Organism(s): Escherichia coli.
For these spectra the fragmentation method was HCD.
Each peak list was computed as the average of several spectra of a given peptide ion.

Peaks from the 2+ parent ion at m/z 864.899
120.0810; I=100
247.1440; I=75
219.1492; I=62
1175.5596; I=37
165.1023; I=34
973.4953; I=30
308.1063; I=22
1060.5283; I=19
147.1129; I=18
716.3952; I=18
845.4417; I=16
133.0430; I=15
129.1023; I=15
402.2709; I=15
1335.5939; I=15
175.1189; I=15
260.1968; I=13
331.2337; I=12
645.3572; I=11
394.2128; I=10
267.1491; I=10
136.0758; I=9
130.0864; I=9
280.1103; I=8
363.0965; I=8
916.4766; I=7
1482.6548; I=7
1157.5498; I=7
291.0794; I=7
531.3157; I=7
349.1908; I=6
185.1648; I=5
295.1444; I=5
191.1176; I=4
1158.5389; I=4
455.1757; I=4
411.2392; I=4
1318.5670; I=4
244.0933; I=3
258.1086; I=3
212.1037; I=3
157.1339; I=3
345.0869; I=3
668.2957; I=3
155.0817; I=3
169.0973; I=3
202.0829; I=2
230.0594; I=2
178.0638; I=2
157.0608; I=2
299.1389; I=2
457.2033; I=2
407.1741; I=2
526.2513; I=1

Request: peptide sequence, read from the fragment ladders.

At charge 2+, a precursor m/z of 864.899 gives a neutral mass of 1727.783 Da.

y fragments, read from the C-terminus, starting with one water and one proton (19.018):
y1 147.1129: +128.0951 = K
y2 260.1968: +113.0839 = L/I
y3 331.2337: +71.0369 = A
y4 402.2709: +71.0372 = A
y5 531.3157: +129.0448 = E
y6 645.3572: +114.0415 = N
y7 716.3952: +71.0380 = A
y8 845.4417: +129.0465 = E
y9 916.4766: +71.0349 = A
y10 973.4953: +57.0187 = G
y11 1060.5283: +87.0330 = S
y12 1175.5596: +115.0313 = possibly D
y? 1335.5939: +160.0343 = a mass that would fit C + G
y? 1482.6548: +147.0609 = F
Going from the last y ion to the whole peptide (MH+): 246.14 = a mass that would fit F + V

Here is the b series, read from the N-terminus and starting from a proton (1.007):
b2 247.1440: +246.1367 = a mass that would fit F + V
b3 394.2128: +147.0688 = F

Putting the steps together: (246.1367 Da)F(160.0343 Da)(115.0313 Da)SGAEANEAALK. This is not a full sequence. L stands for leucine or isoleucine, which have the same mass.

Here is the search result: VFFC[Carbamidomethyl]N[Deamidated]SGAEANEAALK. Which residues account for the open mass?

246.1367 Da is VF, whose residues add up to 246.137.
160.0343 Da is C[Carbamidomethyl], whose residues add up to 160.031.
115.0313 Da is N[Deamidated], whose residues add up to 115.027.
Its calculated mass is 1727.782 Da, and the precursor gives 1727.783.

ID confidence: 99%
Peak assignments: [(120.0810, "immonium F"), (129.1023, "y1-H2O"), (130.0864, "y1-NH3"), (133.0430, "immonium C(cam)"), (147.1129, "y1"), (219.1492, "a2"), (244.0933, "int NE"), (247.1440, "b2"), (258.1086, "int GAE"), (260.1968, "y2"), (267.1491, "int FF-CO"), (280.1103, "int FC[Carbamidomethyl]-CO"), (295.1444, "int FF"), (308.1063, "int FC[Carbamidomethyl]"), (331.2337, "y3"), (345.0869, "int C[Carbamidomethyl]N[Deamidated]S-H2O"), (363.0965, "int C[Carbamidomethyl]N[Deamidated]S"), (394.2128, "b3"), (402.2709, "y4"), (455.1757, "int FFC[Carbamidomethyl]"), (531.3157, "y5"), (645.3572, "y6"), (668.2957, "y13²⁺"), (716.3952, "y7"), (845.4417, "y8"), (916.4766, "y9"), (973.4953, "y10"), (1060.5283, "y11"), (1157.5498, "y12-H2O"), (1158.5389, "y12-NH3"), (1175.5596, "y12"), (1318.5670, "y13-NH3"), (1335.5939, "y13"), (1482.6548, "y14")]